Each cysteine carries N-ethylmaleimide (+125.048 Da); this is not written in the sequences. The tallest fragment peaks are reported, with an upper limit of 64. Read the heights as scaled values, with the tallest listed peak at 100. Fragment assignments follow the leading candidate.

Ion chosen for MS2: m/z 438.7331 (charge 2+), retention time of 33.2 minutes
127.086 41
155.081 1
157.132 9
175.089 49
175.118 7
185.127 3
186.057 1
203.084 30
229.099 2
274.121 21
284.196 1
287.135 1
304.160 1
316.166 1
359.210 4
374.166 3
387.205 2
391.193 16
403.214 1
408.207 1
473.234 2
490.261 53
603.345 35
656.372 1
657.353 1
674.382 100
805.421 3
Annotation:
175.118  y1
304.160  y2
391.193  y3
490.261  y4
603.345  y5
674.382  y6
805.421  y7
403.214  y7^2
203.084  b2
274.121  b3
387.205  b4
287.135  y2-NH3
374.166  y3-NH3
473.234  y4-NH3
656.372  y6-H2O
657.353  y6-NH3
175.089  a2
359.210  a4
157.132  int(AI-CO)
185.127  int(AI)
284.196  int(AIV)
316.166  int(MAI)
Possible peptides:
1. AMAIVSER, almost certain, 99%
Chemical formula: C36H65N11O12S | Precursor error: -2.1 ppm | Order taken from the database: none

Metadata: Species in the dataset: Yarrowia lipolytica and Rhodotorula toruloides. Conditions of this sample: strain: IFO0880; material: cells; method: label-free data-dependent acquisition, Orbitrap Fusion Lumos. Proteolysis: trypsin. Fragmented using HCD.